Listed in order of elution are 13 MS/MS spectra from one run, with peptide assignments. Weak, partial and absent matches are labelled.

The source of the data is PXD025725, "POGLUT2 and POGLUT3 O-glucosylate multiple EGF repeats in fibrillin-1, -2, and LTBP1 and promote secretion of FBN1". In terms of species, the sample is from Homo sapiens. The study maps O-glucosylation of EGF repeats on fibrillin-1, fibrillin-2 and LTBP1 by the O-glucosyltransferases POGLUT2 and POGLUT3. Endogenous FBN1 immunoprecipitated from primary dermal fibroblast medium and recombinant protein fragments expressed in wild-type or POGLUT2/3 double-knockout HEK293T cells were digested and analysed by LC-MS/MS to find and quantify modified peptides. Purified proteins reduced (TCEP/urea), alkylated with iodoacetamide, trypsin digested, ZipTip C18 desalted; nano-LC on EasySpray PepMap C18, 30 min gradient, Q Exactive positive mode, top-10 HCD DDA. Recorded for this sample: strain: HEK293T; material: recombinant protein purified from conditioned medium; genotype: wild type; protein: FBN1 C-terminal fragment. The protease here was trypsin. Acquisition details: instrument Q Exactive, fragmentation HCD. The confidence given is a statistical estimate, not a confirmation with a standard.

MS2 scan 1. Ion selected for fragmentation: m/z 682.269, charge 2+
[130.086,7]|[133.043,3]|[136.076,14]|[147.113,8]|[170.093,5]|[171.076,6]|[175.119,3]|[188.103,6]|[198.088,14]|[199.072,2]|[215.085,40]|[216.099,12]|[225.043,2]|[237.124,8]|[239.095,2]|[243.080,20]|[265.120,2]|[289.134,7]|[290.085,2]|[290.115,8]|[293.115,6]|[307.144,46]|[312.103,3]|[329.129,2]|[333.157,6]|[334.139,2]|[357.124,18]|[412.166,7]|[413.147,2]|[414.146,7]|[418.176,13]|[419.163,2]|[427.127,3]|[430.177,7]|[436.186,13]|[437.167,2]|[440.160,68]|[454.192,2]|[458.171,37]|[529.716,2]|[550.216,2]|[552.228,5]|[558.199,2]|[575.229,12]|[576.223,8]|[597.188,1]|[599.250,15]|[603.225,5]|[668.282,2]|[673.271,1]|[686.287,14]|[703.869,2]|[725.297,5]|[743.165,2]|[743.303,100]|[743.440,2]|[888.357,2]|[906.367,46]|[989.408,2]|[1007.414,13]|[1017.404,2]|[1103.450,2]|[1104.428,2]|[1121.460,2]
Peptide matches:
* C(pyrocam)VNTYGSYEC(cam)K, 75%
Measured neutral mass: 1362.523 Da
Marked peaks:
* 743.30 = y6
* 440.16 = b4-H2O
* 307.14 = y2
* 906.37 = y7
* 215.09 = a2
* 458.17 = b4
* 243.08 = b2
* 357.12 = b3
* 599.25 = y4
* 136.08 = imm Y
* 198.09 = int NT-H2O
* 686.29 = y5
* 436.19 = y3
* 418.18 = y3-H2O
* 1007.41 = y8
* 216.10 = int NT
* 290.12 = y2-NH3
* 237.12 = int TY-CO
* 147.11 = y1
* 430.18 = a4
* 289.13 = y2-H2O
* 130.09 = y1-NH3
* 188.10 = int NT-CO
* 293.12 = int YE
* 603.23 = b5-H2O
* 552.23 = y9-H2O 2+
* 725.30 = y6-H2O
* 133.04 = imm C(cam)
* 437.17 = int GSYE
* 1103.45 = y9-H2O
* 1104.43 = y9-NH3
* 888.36 = y7-H2O
* 1121.46 = y9
* 419.16 = y3-NH3
* 989.41 = y8-H2O
* 329.13 = a3
* 265.12 = int TY

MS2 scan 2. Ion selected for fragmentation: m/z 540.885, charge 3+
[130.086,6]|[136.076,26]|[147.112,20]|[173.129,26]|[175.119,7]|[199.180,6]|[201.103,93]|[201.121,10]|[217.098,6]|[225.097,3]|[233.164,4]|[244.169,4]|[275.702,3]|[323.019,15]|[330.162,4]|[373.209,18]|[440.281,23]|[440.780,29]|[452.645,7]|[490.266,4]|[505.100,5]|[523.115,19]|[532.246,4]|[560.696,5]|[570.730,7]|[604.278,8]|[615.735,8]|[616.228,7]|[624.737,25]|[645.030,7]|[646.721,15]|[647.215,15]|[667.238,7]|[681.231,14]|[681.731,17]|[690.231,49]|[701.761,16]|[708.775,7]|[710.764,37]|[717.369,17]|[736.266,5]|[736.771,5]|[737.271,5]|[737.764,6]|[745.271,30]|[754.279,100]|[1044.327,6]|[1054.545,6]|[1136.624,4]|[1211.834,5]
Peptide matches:
* LSGDC(cam)FADLAC(cam)PEK + a calcium ion in place of two protons (+37.947 Da) (site open), 90%
Taxon: Homo sapiens; Measured neutral mass: 1619.633 Da
Marked peaks:
* 754.28 = y13 2+
* 710.76 = y12 2+
* 745.27 = y13-H2O 2+
* 173.13 = a2
* 624.74 = y10 2+
* 147.11 = y1
* 373.21 = y3
* 717.37 = y6
* 701.76 = y12-H2O 2+
* 201.12 = b2
* 604.28 = y5
* 615.74 = y10-H2O 2+
* 616.23 = y10-NH3 2+
* 130.09 = y1-NH3

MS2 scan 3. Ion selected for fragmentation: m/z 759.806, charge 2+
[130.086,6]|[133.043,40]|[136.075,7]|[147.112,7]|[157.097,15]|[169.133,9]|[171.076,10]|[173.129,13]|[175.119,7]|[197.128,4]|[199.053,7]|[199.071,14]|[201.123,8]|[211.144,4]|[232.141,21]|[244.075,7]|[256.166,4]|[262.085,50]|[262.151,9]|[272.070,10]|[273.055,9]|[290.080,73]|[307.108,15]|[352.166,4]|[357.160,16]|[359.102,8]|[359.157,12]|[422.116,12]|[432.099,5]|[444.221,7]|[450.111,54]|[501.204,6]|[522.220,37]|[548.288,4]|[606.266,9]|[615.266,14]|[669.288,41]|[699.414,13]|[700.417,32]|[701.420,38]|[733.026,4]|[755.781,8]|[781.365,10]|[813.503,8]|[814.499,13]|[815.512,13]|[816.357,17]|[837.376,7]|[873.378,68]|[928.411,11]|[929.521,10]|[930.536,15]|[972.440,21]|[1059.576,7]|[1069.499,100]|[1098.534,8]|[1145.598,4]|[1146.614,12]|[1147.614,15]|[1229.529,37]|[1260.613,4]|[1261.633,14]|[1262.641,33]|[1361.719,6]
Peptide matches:
* C(cam)EC(cam)PVGFFYN(-nh3)DK, 70%
Measured neutral mass: 1517.597 Da
Marked peaks:
* 1069.50 = y9
* 290.08 = b2
* 873.38 = y7
* 450.11 = b3
* 262.09 = a2
* 669.29 = y5
* 133.04 = a1
* 522.22 = y4
* 1229.53 = y10
* 972.44 = y8
* 816.36 = y6
* 357.16 = int C(cam)PV
* 157.10 = int VG
* 615.27 = y10 2+
* 422.12 = a3
* 359.16 = y3
* 272.07 = b2-H2O
* 169.13 = int PV-CO
* 606.27 = y10-H2O 2+
* 147.11 = y1
* 136.08 = imm Y
* 130.09 = y1-NH3
* 432.10 = b3-H2O
* 352.17 = int GFF
* 548.29 = int PVGFF
* 197.13 = int PV

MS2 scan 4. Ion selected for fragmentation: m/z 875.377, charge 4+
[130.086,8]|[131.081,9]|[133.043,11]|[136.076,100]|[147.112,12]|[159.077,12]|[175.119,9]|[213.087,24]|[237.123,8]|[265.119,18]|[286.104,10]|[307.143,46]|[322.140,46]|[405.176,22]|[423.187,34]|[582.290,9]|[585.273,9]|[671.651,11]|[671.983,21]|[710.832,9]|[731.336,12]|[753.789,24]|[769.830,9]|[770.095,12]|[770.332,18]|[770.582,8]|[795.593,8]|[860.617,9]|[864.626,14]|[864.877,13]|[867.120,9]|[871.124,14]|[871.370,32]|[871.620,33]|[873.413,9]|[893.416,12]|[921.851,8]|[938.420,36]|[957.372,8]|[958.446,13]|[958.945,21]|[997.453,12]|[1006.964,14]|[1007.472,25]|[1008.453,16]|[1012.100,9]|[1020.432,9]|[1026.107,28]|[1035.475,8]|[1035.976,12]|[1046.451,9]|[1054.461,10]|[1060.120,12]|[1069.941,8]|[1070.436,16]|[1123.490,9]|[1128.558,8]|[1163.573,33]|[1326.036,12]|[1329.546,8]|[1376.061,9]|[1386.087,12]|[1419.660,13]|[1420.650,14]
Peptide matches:
* TGYTPDITGTSC(cam)VDLNEC(cam)NQAPKPC(cam)NFIC(cam)K with a potassium ion in place of a proton (+37.956 Da) (unlocalised), 40%
Measured neutral mass: 3497.479 Da
Marked peaks:
* 136.08 = imm Y
* 307.14 = y2
* 322.14 = b3
* 938.42 = y7
* 423.19 = b4
* 1163.57 = y9
* 871.37 = y22 3+
* 1026.11 = y26 3+
* 405.18 = b4-H2O
* 265.12 = int YT
* 871.12 = precursor-NH3 4+
* 147.11 = y1
* 159.08 = b2
* 133.04 = imm C(cam)
* 1054.46 = y17 2+
* 131.08 = a2
* 582.29 = y9 2+
* 130.09 = y1-NH3
* 237.12 = int YT-CO
* 1329.55 = b24 2+

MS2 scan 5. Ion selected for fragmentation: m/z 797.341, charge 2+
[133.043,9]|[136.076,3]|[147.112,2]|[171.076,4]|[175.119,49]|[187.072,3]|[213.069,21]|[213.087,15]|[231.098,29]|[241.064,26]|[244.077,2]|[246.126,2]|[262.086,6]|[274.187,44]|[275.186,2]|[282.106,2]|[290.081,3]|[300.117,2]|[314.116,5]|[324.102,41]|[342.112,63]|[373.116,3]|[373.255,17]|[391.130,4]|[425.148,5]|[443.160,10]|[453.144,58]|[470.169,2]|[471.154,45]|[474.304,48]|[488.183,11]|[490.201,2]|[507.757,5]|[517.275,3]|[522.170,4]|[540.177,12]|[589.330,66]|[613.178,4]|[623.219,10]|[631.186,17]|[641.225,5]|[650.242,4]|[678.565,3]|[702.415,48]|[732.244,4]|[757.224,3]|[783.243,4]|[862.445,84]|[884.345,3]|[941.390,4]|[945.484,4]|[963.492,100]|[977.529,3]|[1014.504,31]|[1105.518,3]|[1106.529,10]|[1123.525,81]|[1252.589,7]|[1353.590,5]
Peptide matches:
* C(pyrocam)PTEC(cam)TC(cam)LDTVVR, 75%
Measured neutral mass: 1592.667 Da
Marked peaks:
* 963.49 = y8
* 862.45 = y7
* 1123.53 = y9
* 589.33 = y5
* 342.11 = b3
* 453.14 = b4-H2O
* 175.12 = y1
* 474.30 = y4
* 702.42 = y6
* 471.15 = b4
* 274.19 = y2
* 324.10 = b3-H2O
* 231.10 = int TE
* 241.06 = b2
* 213.07 = a2
* 373.26 = y3
* 631.19 = b5
* 213.09 = int TE-H2O
* 488.18 = int PTEC(cam)
* 443.16 = a4
* 133.04 = imm C(cam)
* 262.09 = int C(cam)T
* 314.12 = a3
* 613.18 = b5-H2O
* 945.48 = y8-H2O
* 391.13 = int TEC(cam)
* 1105.52 = y9-H2O
* 290.08 = int EC(cam)
* 373.12 = int TEC(cam)-H2O
* 244.08 = int C(cam)T-H2O

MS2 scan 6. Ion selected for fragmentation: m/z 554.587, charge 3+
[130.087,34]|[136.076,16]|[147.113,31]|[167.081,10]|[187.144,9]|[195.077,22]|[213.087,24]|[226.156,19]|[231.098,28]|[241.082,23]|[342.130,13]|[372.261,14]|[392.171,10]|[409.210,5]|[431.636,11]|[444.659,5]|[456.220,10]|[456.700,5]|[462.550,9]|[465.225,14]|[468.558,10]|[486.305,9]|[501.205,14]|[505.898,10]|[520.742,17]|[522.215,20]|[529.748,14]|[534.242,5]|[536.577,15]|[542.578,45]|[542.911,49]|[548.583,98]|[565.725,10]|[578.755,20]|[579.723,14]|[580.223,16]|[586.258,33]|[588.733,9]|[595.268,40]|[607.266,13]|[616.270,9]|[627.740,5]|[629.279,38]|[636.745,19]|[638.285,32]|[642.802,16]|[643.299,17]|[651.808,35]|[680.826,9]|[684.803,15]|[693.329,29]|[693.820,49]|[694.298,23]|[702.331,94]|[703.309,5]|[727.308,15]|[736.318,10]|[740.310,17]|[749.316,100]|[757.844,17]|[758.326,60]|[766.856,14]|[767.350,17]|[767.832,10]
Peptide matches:
* EETLMEYLENPKK and a calcium ion in place of two protons (+37.947 Da), position not fixed by the fragments, 90%
Measured neutral mass: 1660.739 Da
Marked peaks:
* 749.32 = b12-H2O 2+
* 548.58 = precursor-H2O 3+
* 702.33 = y11 2+
* 758.33 = b12 2+
* 693.82 = y11-NH3 2+
* 595.27 = y9 2+
* 651.81 = y10 2+
* 130.09 = y1-NH3
* 586.26 = b5-H2O
* 147.11 = y1
* 693.33 = y11-H2O 2+
* 231.10 = a2
* 241.08 = b2-H2O
* 226.16 = int PK
* 520.74 = y8-H2O 2+
* 767.35 = y12 2+ 13C
* 757.84 = y12-H2O 2+
* 643.30 = y10-NH3 2+
* 136.08 = imm Y
* 642.80 = y10-H2O 2+
* 372.26 = y3
* 766.86 = y12 2+
* 529.75 = y8 2+
* 342.13 = b3-H2O
* 468.56 = y11 3+
* 486.31 = y4

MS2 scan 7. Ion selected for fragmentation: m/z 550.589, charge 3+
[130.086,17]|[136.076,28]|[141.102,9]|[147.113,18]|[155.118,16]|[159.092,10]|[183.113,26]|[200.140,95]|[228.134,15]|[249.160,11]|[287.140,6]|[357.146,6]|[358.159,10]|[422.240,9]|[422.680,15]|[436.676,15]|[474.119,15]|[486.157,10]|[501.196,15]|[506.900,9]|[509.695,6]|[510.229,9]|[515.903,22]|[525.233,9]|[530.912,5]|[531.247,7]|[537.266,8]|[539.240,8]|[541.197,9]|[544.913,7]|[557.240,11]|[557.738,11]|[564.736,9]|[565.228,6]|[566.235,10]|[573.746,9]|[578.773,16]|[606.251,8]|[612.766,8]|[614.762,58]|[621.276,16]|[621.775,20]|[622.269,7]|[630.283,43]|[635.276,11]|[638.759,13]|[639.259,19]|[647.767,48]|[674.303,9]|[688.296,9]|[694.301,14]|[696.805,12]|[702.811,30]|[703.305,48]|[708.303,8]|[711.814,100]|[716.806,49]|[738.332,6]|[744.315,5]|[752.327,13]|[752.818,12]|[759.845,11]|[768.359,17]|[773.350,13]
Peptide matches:
* NLYINSELQDFQK plus a calcium ion in place of two protons (+37.947 Da), site not determined, 90%
Taxon: Homo sapiens; Measured neutral mass: 1648.745 Da
Marked peaks:
* 711.81 = y11 2+
* 200.14 = a2
* 703.31 = y11-NH3 2+
* 630.28 = y10 2+
* 702.81 = y11-H2O 2+
* 136.08 = imm Y
* 621.78 = y10-NH3 2+
* 147.11 = y1
* 130.09 = y1-NH3
* 768.36 = y12 2+
* 621.28 = y10-H2O 2+
* 228.13 = b2
* 759.85 = y12-NH3 2+
* 564.74 = y9-H2O 2+
* 573.75 = y9 2+
* 422.24 = y3
* 537.27 = y4
* 544.91 = precursor-NH3 3+
* 565.23 = y9-NH3 2+

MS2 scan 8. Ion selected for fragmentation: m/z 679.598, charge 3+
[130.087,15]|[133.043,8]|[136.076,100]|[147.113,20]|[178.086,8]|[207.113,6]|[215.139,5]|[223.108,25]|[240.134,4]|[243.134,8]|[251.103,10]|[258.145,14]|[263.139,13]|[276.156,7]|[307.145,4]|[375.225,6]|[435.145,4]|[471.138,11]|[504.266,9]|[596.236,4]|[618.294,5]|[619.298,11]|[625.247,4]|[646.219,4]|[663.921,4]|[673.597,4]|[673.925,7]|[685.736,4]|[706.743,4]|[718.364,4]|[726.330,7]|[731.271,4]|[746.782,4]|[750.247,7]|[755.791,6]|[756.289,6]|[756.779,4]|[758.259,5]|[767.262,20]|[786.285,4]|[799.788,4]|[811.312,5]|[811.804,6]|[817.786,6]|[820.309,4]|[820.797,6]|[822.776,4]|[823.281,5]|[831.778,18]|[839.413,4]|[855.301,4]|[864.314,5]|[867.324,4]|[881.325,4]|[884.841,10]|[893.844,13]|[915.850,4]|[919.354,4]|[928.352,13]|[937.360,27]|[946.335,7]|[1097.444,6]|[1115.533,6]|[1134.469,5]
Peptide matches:
* YSFEC(cam)TDGSSFVDEVEK and a calcium ion in place of two protons (+37.947 Da), position not fixed by the fragments, 90%
Taxon: Homo sapiens; Measured neutral mass: 2035.772 Da
Marked peaks:
* 136.08 = imm Y
* 937.36 = y16 2+
* 223.11 = a2
* 147.11 = y1
* 130.09 = y1-NH3
* 258.15 = y2-H2O
* 893.84 = y15 2+
* 928.35 = y16-H2O 2+
* 619.30 = y5
* 251.10 = b2
* 884.84 = y15-H2O 2+
* 504.27 = y4
* 133.04 = imm C(cam)
* 673.93 = precursor-NH3 3+
* 276.16 = y2
* 756.29 = y13 2+ 13C
* 375.23 = y3
* 811.80 = y14-NH3 2+
* 755.79 = y13 2+
* 811.31 = y14-H2O 2+
* 625.25 = y11 2+
* 820.31 = y14 2+
* 673.60 = precursor-H2O 3+
* 746.78 = y13-H2O 2+
* 718.36 = y6
* 596.24 = y15 3+

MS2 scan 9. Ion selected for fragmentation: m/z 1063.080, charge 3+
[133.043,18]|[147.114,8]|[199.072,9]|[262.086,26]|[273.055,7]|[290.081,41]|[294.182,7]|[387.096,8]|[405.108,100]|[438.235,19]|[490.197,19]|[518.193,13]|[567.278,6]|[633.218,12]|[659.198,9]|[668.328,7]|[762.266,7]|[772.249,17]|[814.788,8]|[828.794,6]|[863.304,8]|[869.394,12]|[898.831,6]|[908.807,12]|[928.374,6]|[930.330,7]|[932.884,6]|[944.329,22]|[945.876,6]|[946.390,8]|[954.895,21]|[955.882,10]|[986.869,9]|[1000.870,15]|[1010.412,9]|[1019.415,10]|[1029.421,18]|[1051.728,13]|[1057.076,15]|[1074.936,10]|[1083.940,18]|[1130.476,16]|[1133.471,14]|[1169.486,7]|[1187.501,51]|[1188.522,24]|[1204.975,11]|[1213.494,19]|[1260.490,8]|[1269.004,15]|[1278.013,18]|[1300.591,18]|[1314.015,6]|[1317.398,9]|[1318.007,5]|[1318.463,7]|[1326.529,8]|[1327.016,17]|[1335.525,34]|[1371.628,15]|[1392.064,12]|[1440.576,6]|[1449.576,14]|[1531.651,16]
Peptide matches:
* C(cam)EDIDEC(cam)VEEPEIC(cam)ALGTC(cam)SNTEGSFK plus a potassium ion in place of a proton (+37.956 Da), site not determined, 90%
Taxon: Homo sapiens; Measured neutral mass: 3186.218 Da
Marked peaks:
* 405.11 = b3
* 1187.50 = y11
* 290.08 = b2
* 1335.53 = y23 2+
* 262.09 = a2
* 438.24 = y4
* 1213.49 = y21 2+
* 490.20 = a4
* 1300.59 = y12
* 1083.94 = y19 2+
* 1029.42 = y9
* 1278.01 = y22 2+
* 133.04 = a1
* 1327.02 = y23-NH3 2+
* 1531.65 = y14
* 1130.48 = y10
* 1057.08 = precursor-H2O 3+
* 1371.63 = y13
* 1269.00 = y22-H2O 2+
* 1449.58 = y25 2+
* 1133.47 = y20 2+
* 518.19 = b4
* 633.22 = b5
* 869.39 = y8
* 1392.06 = y24 2+
* 1204.98 = y21-NH3 2+
* 1019.42 = y18 2+
* 1074.94 = y19-H2O 2+
* 1010.41 = y18-H2O 2+
* 1317.40 = b10
* 387.10 = b3-H2O
* 1326.53 = y23-H2O 2+
* 147.11 = y1
* 668.33 = y6
* 294.18 = y2
* 1169.49 = y11-H2O
* 762.27 = b6
* 928.37 = y24 3+
* 1440.58 = y25-H2O 2+
* 567.28 = y5

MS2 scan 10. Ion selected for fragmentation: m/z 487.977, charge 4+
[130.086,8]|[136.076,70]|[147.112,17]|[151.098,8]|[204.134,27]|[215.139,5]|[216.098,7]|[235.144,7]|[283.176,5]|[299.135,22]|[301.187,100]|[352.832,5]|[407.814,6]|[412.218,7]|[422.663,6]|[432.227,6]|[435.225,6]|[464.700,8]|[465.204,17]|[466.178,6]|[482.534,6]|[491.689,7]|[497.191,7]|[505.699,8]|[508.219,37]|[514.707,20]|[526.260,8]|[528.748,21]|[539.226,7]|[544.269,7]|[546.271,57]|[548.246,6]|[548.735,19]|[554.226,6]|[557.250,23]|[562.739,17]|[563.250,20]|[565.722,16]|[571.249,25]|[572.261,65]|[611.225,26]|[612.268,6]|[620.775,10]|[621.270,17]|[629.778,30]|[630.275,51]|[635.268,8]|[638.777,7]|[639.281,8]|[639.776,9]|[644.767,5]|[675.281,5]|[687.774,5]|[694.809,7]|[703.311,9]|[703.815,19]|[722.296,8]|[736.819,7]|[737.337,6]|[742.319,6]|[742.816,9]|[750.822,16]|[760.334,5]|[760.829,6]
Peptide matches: not identified
Measured neutral mass: 1947.879 Da

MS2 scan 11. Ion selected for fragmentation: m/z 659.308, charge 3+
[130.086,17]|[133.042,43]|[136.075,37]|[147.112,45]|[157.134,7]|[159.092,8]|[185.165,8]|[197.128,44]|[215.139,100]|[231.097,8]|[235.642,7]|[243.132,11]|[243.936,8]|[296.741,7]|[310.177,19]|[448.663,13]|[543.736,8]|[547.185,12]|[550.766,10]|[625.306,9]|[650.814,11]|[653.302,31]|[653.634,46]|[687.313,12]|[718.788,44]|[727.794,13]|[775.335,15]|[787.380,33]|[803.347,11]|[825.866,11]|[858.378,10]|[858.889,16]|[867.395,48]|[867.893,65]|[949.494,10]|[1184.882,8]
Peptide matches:
* ELC(cam)SLASDLSQPDLVYK plus a potassium ion in place of a proton (+37.956 Da), site not determined, 40%
Measured neutral mass: 1974.902 Da
Marked peaks:
* 215.14 = a2
* 867.89 = y15 2+ 13C
* 867.40 = y15 2+
* 653.63 = precursor-NH3 3+
* 147.11 = y1
* 133.04 = imm C(cam)
* 136.08 = imm Y
* 787.38 = y14 2+
* 653.30 = precursor-H2O 3+
* 310.18 = y2
* 130.09 = y1-NH3
* 858.89 = y15-NH3 2+
* 687.31 = y12 2+
* 243.13 = b2
* 550.77 = y9 2+
* 858.38 = b8-H2O

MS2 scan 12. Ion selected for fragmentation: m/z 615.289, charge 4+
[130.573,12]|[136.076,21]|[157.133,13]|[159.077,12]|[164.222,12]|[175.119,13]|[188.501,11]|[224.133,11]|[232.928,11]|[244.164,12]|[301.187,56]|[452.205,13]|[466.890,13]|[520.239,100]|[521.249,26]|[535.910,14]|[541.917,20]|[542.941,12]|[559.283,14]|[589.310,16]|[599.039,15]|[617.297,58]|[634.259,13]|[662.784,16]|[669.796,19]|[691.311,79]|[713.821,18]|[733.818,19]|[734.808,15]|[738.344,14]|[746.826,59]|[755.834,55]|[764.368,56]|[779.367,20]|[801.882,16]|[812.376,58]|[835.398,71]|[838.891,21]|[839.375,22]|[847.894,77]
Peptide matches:
* KDEFPFALEVQTLPQTC(cam)DGPK with a calcium ion in place of two protons (+37.947 Da); the site is not settled, 40%
Measured neutral mass: 2457.127 Da
Marked peaks:
* 520.24 = b4
* 691.31 = y12 2+
* 847.89 = y15 2+
* 835.40 = b7
* 746.83 = y13-H2O 2+
* 617.30 = b5
* 812.38 = y14 2+
* 764.37 = b6
* 301.19 = y3
* 755.83 = y13 2+
* 839.38 = y15-NH3 2+
* 838.89 = y15-H2O 2+
* 244.16 = y2

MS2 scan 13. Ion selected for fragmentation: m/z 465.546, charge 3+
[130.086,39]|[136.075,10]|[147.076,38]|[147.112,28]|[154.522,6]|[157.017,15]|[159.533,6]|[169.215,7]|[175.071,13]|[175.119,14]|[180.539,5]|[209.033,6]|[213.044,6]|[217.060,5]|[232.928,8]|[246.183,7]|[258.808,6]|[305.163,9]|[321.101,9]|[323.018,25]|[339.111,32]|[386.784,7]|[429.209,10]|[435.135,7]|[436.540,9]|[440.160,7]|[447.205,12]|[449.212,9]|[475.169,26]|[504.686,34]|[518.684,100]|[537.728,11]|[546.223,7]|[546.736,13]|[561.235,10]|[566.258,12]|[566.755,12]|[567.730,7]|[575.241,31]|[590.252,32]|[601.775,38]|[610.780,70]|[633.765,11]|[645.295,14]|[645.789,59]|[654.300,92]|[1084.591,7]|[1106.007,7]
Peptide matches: unassigned
Measured neutral mass: 1393.616 Da